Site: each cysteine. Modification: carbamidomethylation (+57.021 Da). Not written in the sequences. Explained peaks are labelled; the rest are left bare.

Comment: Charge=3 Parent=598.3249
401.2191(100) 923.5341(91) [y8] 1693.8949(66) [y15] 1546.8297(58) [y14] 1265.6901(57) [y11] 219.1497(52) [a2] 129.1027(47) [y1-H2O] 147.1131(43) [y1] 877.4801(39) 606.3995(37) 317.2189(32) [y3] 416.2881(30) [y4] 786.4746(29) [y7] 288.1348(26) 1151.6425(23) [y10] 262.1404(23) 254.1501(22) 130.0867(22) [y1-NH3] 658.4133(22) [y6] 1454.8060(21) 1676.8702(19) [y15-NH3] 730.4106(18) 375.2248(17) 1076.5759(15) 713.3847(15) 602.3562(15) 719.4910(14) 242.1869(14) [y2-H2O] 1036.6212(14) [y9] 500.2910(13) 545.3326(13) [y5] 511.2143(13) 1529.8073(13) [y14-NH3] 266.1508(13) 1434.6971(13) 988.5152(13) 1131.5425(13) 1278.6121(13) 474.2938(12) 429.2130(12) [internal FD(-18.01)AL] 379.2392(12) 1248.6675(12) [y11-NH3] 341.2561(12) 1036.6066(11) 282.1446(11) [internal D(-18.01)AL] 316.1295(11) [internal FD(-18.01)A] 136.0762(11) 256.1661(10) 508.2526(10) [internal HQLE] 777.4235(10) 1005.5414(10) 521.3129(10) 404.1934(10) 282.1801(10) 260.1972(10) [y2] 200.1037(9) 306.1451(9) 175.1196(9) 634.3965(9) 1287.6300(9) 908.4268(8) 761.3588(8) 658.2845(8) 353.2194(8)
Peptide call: VFD(-18.01)ALNDIHQLEVGIK, fairly high, 85%
Modifications: dehydration on D3; Elemental formula: C82H129N21O24; Calculated mass: 1791.9519 Da; Error: +0.5 ppm; Cleavages seen: 13 of 15; From protein: Pyruvate carboxylase (SMACR_05967, A0A8S8ZUM7); Position in protein: 649-664; Organism: Sordaria macrospora; Observed mass: 1791.953 Da

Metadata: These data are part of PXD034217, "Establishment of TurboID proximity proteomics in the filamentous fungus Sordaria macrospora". Species sampled: Sordaria macrospora. Sample details: material: mycelium; medium: Sordaria Westergaard's medium with 50 nM biotin and 40 mg/L arginine; time: 4 days growth; treatment: biotin boost 10 µM, 30 min; extract: biotin affinity purification (Strep-Tactin). Proteolytic enzyme: trypsin. Instrument: Q Exactive HF. Fragment m/z values are singly charged equivalents where a charge could be assigned, and as recorded otherwise.